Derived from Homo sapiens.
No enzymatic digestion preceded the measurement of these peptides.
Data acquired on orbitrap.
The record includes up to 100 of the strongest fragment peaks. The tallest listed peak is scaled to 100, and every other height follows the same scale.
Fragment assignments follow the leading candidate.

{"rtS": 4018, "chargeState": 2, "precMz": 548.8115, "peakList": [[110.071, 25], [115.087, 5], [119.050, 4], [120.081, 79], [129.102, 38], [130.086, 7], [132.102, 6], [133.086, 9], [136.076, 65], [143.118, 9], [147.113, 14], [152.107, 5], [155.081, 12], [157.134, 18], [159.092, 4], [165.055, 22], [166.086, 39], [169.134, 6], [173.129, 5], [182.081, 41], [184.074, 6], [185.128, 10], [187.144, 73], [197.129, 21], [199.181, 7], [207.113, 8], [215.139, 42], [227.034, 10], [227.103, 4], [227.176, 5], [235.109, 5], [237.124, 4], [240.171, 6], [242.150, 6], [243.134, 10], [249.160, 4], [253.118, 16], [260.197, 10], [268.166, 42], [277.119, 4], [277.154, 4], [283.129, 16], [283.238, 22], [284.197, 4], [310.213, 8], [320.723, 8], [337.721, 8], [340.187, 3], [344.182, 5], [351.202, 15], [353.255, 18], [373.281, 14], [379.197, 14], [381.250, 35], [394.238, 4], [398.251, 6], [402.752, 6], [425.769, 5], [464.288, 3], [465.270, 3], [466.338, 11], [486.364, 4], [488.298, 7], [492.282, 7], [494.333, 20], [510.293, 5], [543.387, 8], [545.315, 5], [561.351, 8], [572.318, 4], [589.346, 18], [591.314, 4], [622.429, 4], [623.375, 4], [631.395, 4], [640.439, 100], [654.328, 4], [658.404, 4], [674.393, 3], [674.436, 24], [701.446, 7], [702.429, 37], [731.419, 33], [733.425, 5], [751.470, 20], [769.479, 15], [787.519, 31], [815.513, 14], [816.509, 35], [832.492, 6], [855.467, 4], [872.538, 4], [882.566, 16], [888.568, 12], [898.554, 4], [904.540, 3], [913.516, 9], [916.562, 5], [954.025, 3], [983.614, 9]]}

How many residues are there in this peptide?
Residues: 9.

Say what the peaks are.
imm F (120.081); imm Y (136.076); y1 (166.086); y2-H2O (235.109); b2 (242.150); y2 (253.118); b3 (398.251); b5 (674.393); b6 (731.419); y7 (855.467)

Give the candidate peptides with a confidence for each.
LQRIYGISF
Match confidence: 0.99
Further peaks fit a co-eluting peptide: ITIEPGLLLK (2+), giving y1 (147.113); b2 (215.139); y2 (260.197); y3 (373.281); y4 (486.364); y5 (543.387); y6 (640.439); y7 (769.479); y8 (882.566); y9 (983.614)